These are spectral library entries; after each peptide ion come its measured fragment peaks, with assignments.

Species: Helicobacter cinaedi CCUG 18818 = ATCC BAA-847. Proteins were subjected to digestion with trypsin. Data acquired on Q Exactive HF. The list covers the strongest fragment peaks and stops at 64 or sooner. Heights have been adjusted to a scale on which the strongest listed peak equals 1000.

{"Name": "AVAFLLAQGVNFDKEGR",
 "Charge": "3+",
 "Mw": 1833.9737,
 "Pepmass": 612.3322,
 "peaks": [[101.071, 62, "imm. Q"], [120.081, 306, "imm. F"], [129.102, 127], [135.044, 88], [136.076, 82], [143.118, 1000, "a2"], [157.134, 62, "internal LA-CO"], [159.091, 45], [160.079, 46], [171.113, 669, "b2"], [175.119, 72, "y1"], [183.076, 65], [185.129, 81, "internal LA"], [186.087, 46, "internal QG"], [187.144, 55], [191.118, 322, "internal AF-CO"], [197.129, 66], [199.180, 135, "internal LL-CO"], [200.103, 122, "internal AQ"], [213.681, 63], [215.140, 46], [219.113, 359, "internal AF"], [227.175, 140, "internal LL"], [232.140, 229, "y2"], [233.127, 45], [233.164, 185, "internal FL-CO"], [242.150, 426, "b3"], [257.125, 68, "internal AQG"], [261.160, 152, "internal FL"], [287.175, 47], [304.002, 62], [313.187, 55, "internal LAQ"], [332.197, 405, "internal AFL"], [361.182, 83, "y3"], [361.225, 76, "a4"], [389.218, 53, "b4"], [403.232, 105], [433.211, 69, "y7 2+"], [445.281, 84, "internal AFLL"], [481.277, 45], [489.277, 284, "y4"], [511.256, 164, "y9 2+"], [566.278, 116, "y10-H2O 2+"], [566.774, 315, "y10-NH3 2+"], [575.284, 139, "y10 2+"], [593.285, 84], [604.296, 142], [667.346, 239, "y12 2+"], [723.891, 111, "y13 2+"], [751.371, 147, "y6"], [797.923, 54], [832.937, 67, "y15 2+"], [848.389, 80, "y7-NH3"], [850.471, 76], [865.414, 448, "y7"], [964.486, 161, "y8"], [1004.480, 63, "y9-NH3"], [1013.536, 55], [1021.506, 761, "y9"], [1132.539, 139, "y10-NH3"], [1149.571, 202, "y10"], [1151.560, 46], [1220.598, 455, "y11"], [1333.685, 108, "y12"]]}
Confidence: almost certain

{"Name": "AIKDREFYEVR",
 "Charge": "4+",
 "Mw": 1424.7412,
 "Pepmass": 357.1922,
 "peaks": [[102.055, 149, "imm. E"], [110.071, 168], [112.087, 34, "imm. R-NH3"], [115.086, 35], [116.071, 75], [119.049, 113], [120.081, 288, "imm. F"], [129.102, 349], [130.086, 73], [136.076, 1000, "imm. Y"], [136.087, 62], [142.098, 43], [147.113, 93], [157.133, 642, "a2"], [158.092, 189, "y1-NH3"], [159.092, 59], [165.054, 89], [165.091, 45], [175.119, 530, "y1"], [183.113, 92], [183.150, 43], [185.128, 117, "b2"], [193.112, 36, "y3-H2O 2+"], [201.124, 52], [214.154, 88], [225.098, 46], [227.128, 108], [228.131, 186], [244.164, 35], [257.161, 83, "y2-NH3"], [259.178, 39], [272.172, 122], [274.187, 690, "y2"], [274.219, 55], [285.009, 47], [287.006, 95], [304.012, 115], [317.509, 77], [324.677, 105], [343.203, 78], [368.192, 36], [381.219, 86], [385.219, 469, "y3-H2O"], [386.218, 112], [403.230, 302, "y3"], [406.206, 163], [416.220, 43], [416.735, 344], [428.238, 37], [430.736, 54, "b7 2+"], [462.750, 94], [498.265, 150], [520.244, 38], [548.247, 58, "internal DREF"], [557.266, 36, "y8 2+"], [648.345, 117], [676.343, 423], [683.315, 37], [713.394, 39, "b6"], [811.406, 78], [832.462, 53, "a7"], [839.401, 187], [860.458, 70, "b7"], [899.326, 36]]}
Confidence: almost certain

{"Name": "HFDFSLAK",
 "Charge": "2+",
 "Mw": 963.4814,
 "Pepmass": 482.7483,
 "peaks": [[110.072, 1000, "imm. H"], [120.071, 34], [120.081, 903, "imm. F"], [129.102, 376, "y1-H2O"], [130.086, 343, "y1-NH3"], [131.081, 232], [136.076, 86], [138.066, 37], [147.113, 326, "y1"], [159.077, 119], [175.119, 156], [191.118, 111], [200.139, 51, "y2-H2O"], [201.123, 99, "y2-NH3"], [207.113, 89, "internal FS-CO"], [212.118, 58], [215.604, 36], [217.097, 36, "internal FS-H2O"], [218.150, 284, "y2"], [235.108, 121, "internal FS"], [249.125, 36], [257.140, 288, "a2"], [263.102, 76, "internal FD"], [285.134, 337, "b2"], [287.135, 45], [306.145, 34], [330.182, 33], [331.234, 63, "y3"], [332.124, 79, "internal DFS-H2O"], [350.133, 79, "internal DFS"], [375.164, 35], [382.149, 161, "b3-H2O"], [400.161, 131, "b3"], [410.170, 38, "internal FDF"], [417.245, 42], [418.267, 66, "y4"], [445.209, 79], [454.212, 44], [457.242, 52], [474.268, 397], [479.192, 78], [497.203, 47, "internal FDFS"], [519.234, 40, "a4"], [547.233, 119, "b4"], [559.325, 34], [565.340, 81, "y5"], [572.266, 45], [573.337, 262], [583.257, 39], [606.265, 40, "a5"], [616.251, 268, "b5-H2O"], [634.262, 217, "b5"], [660.368, 566], [670.348, 54], [680.360, 84, "y6"], [687.382, 45], [701.341, 40], [719.352, 83, "a6"], [729.340, 106, "b6-H2O"], [746.317, 42], [747.342, 103, "b6"], [807.437, 354], [818.375, 35, "b7"], [827.430, 186, "y7"]]}
Confidence: almost certain

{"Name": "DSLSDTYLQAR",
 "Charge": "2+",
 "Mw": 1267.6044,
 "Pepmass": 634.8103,
 "peaks": [[110.072, 72], [120.081, 98], [129.102, 209], [130.050, 50], [130.087, 60], [133.043, 43], [135.044, 44], [136.076, 498, "imm. Y"], [147.113, 84], [157.060, 64], [158.092, 41, "y1-NH3"], [159.091, 83], [161.092, 61], [171.076, 55], [173.129, 86, "internal SL-CO"], [175.071, 221, "a2"], [175.119, 190, "y1"], [183.113, 38, "internal SL-H2O"], [185.056, 65, "b2-H2O"], [189.087, 49, "internal DT-CO"], [201.123, 132, "internal SL"], [203.066, 239, "b2"], [217.082, 40, "internal DT"], [242.150, 48, "internal LQ"], [246.155, 83, "y2"], [258.146, 53], [265.120, 65, "internal TY"], [267.116, 99], [270.144, 71], [286.104, 129, "internal SDT-H2O"], [288.156, 48, "a3"], [293.113, 51], [298.140, 268, "b3-H2O"], [304.113, 145, "internal SDT"], [316.151, 48, "b3"], [348.119, 63], [357.186, 57, "y3-NH3"], [374.215, 99, "y3"], [385.171, 44, "b4-H2O"], [447.231, 46], [449.169, 43], [463.183, 38], [470.276, 45, "y4-NH3"], [487.299, 227, "y4"], [497.259, 53], [643.322, 95], [644.322, 101], [650.363, 298, "y5"], [751.410, 552, "y6"], [772.358, 72], [773.367, 135], [800.367, 41], [848.427, 63, "y7-H2O"], [849.415, 46, "y7-NH3"], [850.426, 48], [851.429, 95], [866.438, 462, "y7"], [884.397, 49], [901.407, 95], [902.406, 134], [935.456, 128, "y8-H2O"], [953.469, 1000, "y8"], [964.503, 43], [1066.553, 131, "y9"]]}
Confidence: almost certain

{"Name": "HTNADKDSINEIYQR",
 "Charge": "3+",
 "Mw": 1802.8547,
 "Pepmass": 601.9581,
 "peaks": [[110.072, 1000, "imm. H"], [112.076, 64], [129.102, 212], [136.076, 129, "imm. Y"], [147.112, 44], [158.092, 43, "y1-NH3"], [166.098, 95], [173.129, 105, "internal SI-CO"], [175.120, 197, "y1"], [195.087, 53], [201.123, 46, "internal SI"], [211.119, 62, "a2"], [214.115, 58], [216.098, 72, "internal TN"], [221.103, 53, "b2-H2O"], [226.083, 50, "internal NE-H2O"], [226.118, 76], [239.114, 253, "b2"], [244.092, 78, "internal NE"], [249.097, 55], [286.150, 68, "y2-NH3"], [303.176, 103, "y2"], [304.004, 77], [357.177, 60, "internal INE"], [373.664, 62], [382.669, 160, "b7-H2O 2+"], [391.677, 99, "b7 2+"], [424.196, 47, "b4"], [426.185, 131, "b8-H2O 2+"], [430.188, 43], [435.190, 115, "b8 2+"], [449.213, 95, "y3-NH3"], [459.725, 76], [466.242, 412, "y3"], [468.731, 199], [477.734, 104], [521.213, 76, "b5-H2O"], [538.237, 49], [539.220, 198, "b5"], [540.234, 52, "b10-NH3 2+"], [556.247, 58], [579.325, 436, "y4"], [595.953, 119, "precursor-H2O 3+"], [596.295, 89], [627.269, 58], [667.307, 61, "b6"], [682.780, 42], [683.285, 52], [691.345, 69, "y5-NH3"], [708.368, 411, "y5"], [718.344, 56], [764.334, 81, "b7-H2O"], [783.373, 44, "y13 2+"], [783.875, 47, "y13 2+ isotope"], [805.382, 72, "y6-NH3"], [822.409, 900, "y6"], [833.378, 96], [833.901, 83, "y14 2+"], [851.364, 47, "b8-H2O"], [869.371, 42, "b8"], [935.500, 123, "y7"], [936.484, 92], [1022.525, 238, "y8"], [1137.552, 216, "y9"]]}
Confidence: almost certain